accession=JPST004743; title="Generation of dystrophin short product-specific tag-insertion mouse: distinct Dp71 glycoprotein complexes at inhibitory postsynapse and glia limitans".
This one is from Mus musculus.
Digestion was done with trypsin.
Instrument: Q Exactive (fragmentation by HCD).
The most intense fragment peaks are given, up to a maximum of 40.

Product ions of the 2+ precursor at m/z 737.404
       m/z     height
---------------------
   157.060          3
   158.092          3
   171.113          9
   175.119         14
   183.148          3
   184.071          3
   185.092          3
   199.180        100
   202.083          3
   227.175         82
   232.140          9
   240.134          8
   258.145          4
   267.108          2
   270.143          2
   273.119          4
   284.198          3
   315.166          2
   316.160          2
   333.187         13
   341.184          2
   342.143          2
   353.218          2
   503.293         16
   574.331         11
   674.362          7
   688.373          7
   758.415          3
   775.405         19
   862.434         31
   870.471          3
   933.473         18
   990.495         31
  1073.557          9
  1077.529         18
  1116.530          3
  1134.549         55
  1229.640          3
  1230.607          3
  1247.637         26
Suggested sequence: ILLGSGASSNAGLTGR
Probability: 99%
Mods: none | Theoretical neutral mass: 1472.7947 Da | Explained intensity: 92% | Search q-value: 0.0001 | Protein: Tripartite motif-containing protein 46 (Trim46, Q7TNM2) | Protein positions: 661-676 | Precursor neutral mass: 1472.793 Da | Residues whose order the peaks leave open: G12-L13
Fragment assignments: 199.180 = a2; 227.175 = b2; 1134.549 = y13; 990.495 = y11; 862.434 = y9; 1247.637 = y14; 775.405 = y8; 1077.529 = y12; 933.473 = y10; 503.293 = y5; 175.119 = y1; 333.187 = y3; 574.331 = y6; 232.140 = y2; 171.113 = internal LG; 240.134 = internal LGS-H2O; 688.373 = y7; 258.145 = internal LGS; 273.119 = internal SNA; 1116.530 = y13-H2O; 284.198 = internal LLG; 158.092 = y1-NH3; 1230.607 = y14-NH3; 184.071 = internal SN-H2O; 202.083 = internal SN; 316.160 = y3-NH3; 315.166 = internal LGSG